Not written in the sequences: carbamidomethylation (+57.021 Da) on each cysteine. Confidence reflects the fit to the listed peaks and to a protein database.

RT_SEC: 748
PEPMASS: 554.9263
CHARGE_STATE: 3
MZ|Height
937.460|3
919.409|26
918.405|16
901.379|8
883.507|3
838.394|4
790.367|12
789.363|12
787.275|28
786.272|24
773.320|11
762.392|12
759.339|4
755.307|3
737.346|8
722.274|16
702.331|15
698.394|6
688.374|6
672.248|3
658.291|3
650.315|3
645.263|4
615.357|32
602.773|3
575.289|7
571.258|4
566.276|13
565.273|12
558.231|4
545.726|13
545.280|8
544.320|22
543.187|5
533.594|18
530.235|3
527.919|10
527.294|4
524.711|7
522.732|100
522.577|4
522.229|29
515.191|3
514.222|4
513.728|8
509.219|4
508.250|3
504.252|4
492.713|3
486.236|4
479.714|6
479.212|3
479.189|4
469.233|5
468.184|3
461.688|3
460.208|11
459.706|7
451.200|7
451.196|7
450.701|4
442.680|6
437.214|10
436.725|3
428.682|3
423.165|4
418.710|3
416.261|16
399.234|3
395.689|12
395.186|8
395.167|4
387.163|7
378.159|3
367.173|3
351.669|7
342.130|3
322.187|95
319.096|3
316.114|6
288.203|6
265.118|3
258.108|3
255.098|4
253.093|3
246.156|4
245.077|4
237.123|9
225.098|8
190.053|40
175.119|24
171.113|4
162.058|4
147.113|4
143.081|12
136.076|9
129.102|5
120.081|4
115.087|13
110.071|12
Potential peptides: {"AADHYSQQM[+15.9949]AQQLR": 0.99}
Elemental formula: C68H107N23O24S; Monoisotopic mass: 1661.7580 Da; Precursor mass error: -0.6 ppm; Matched intensity: 27%; Bond coverage: 12 of 13; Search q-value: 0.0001; Protein: Guanylate-binding protein 4 (GBP4, Q96PP9); Protein positions: 345-358; Measured neutral mass: 1661.757 Da
Assigned peaks: 110.07 -> immonium H, 115.09 -> a2, 136.08 -> immonium Y, 143.08 -> b2, 175.12 -> y1, 258.11 -> b3, 288.20 -> y2, 367.17 -> a4, 378.16 -> b7-H2O^2, 387.16 -> b7^2, 395.17 -> b4, 399.23 -> y3-NH3, 416.26 -> y3, 437.21 -> y7-NH3^2, 442.68 -> b8-NH3^2, 451.20 -> b8^2, 524.71 -> b9^2, 527.29 -> y4-NH3, 530.24 -> a5, 533.59 -> prec-CH4SO^3, 544.32 -> y4, 558.23 -> b5, 615.36 -> y5, 645.26 -> b6, 698.39 -> y6-CH4SO, 755.31 -> b7-H2O, 762.39 -> y6, 773.32 -> b7, 901.38 -> b8

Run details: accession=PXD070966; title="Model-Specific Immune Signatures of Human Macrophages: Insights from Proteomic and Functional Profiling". The sample was prepared from Homo sapiens. Sample conditions: material: PBMC-derived macrophages; treatment: IFN-gamma; dose: 10 ng/mL; time: 48 h; medium: RPMI-1640 with 5% human serum and M-CSF. Proteolysis was carried out with trypsin. Fragmentation: HCD; instrument: Orbitrap Exploris 480.